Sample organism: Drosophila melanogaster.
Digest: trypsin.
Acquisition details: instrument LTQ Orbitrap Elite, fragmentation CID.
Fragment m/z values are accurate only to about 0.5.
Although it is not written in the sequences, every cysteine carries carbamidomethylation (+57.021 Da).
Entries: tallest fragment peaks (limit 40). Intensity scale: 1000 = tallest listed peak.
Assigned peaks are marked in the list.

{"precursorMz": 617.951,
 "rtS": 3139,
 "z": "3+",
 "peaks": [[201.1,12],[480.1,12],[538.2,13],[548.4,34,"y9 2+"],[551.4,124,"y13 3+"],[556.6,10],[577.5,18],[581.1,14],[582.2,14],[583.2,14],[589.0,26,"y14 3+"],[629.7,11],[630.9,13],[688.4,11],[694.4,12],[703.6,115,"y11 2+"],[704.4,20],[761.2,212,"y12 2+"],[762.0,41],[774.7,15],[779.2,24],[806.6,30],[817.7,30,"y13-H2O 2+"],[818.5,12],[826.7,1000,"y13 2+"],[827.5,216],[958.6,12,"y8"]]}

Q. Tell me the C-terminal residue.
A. Residue: lysine (K).

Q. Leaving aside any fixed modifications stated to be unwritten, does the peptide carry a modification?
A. No, none to report.

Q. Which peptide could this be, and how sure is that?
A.
1) SIMDFYHHEDLSVMK, 99%

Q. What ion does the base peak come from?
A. The signal at m/z 826.7 corresponds to y13 2+, namely the last 13 residues (MDFYHHEDLSVMK), charge 2+.